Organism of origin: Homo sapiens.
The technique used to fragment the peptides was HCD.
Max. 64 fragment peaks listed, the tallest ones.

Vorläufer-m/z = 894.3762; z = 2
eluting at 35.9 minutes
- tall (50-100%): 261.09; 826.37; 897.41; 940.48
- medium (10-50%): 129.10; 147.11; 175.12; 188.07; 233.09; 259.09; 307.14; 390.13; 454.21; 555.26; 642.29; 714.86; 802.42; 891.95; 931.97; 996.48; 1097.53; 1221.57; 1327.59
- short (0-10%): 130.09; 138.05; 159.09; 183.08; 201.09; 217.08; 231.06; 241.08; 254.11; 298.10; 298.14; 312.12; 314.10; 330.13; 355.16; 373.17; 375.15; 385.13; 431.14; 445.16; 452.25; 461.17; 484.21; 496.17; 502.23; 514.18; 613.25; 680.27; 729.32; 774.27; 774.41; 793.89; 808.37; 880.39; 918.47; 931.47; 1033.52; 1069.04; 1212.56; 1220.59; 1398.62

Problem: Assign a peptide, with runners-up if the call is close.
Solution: MEEADDTVAPSSTFC(cam)K (99%)

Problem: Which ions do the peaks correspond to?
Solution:
mz,ion
826.37,y(7)
897.41,y(8)
261.09,b(2)
233.09,a(2)
129.10,y(1)-H2O
390.13,b(3)
307.14,y(2)
454.21,y(3)
996.48,y(9)
642.29,y(5)
259.09,int EE
555.26,y(4)
1327.59,y(12)
147.11,y(1)
1097.53,y(10)
1212.56,y(11)
330.13,int EEA
808.37,y(7)-H2O
729.32,y(6)
217.08,int DT
312.12,int EEA-H2O
461.17,b(4)
373.17,int PSST
241.08,int EE-H2O
1398.62,y(13)
231.06,int DD
680.27,int PSSTFC(cam)
445.16,int EEAD
183.08,int EA-H2O
880.39,y(8)-NH3
201.09,int EA
130.09,y(1)-NH3
431.14,int EADD

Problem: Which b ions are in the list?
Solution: b2, b3 and b4.